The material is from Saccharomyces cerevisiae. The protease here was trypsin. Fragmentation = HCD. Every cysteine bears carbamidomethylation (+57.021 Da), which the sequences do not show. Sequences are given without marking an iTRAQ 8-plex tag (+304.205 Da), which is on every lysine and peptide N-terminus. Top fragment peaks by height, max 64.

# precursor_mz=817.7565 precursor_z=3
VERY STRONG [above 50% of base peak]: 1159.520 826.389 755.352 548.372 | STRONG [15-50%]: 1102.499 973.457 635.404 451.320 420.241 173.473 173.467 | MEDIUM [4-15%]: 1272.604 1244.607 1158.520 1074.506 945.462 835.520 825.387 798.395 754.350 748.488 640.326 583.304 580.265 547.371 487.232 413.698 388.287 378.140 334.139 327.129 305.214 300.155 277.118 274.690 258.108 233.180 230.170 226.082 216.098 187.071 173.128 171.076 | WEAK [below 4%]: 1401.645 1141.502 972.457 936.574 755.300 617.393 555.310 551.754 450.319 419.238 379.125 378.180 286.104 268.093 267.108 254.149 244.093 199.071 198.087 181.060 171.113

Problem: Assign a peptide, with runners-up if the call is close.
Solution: DYGDAFEGIENTSLSPK (confident, 99%)

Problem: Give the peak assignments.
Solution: 826.389: b5; 548.372: y2; 755.352: b4; 1159.520: b8; 451.320: y1; 973.457: b6; 635.404: y3; 1102.499: b7; 420.241: b1; 945.462: a6; 583.304: b2; 305.214: tag ion; 277.118: internal-FE; 216.098: internal-NT; 226.082: internal-EN-H2O; 274.690: y2++; 798.395: a5; 1272.604: b9; 1244.607: a9; 334.139: internal-DAF; 748.488: y4; 640.326: b3; 835.520: y5; 187.071: internal-DA; 1074.506: a7; 300.155: internal-EGI; 1401.645: b10; 1141.502: b8-H2O; 617.393: y3-H2O; 555.310: a2; 198.087: internal-NT-H2O; 171.113: internal-GI; 244.093: internal-EN; 936.574: y6

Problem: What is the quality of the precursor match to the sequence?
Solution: The calculated m/z comes out at 817.7548, for an error of +2.0 ppm.

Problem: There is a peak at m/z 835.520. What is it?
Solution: The ion at m/z 835.520 is y5, corresponding to the last 5 residues (SLSPK), charge 1+.

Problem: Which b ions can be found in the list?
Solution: b1, b2, b3, b4, b5, b6, b7, b8, b9 and b10.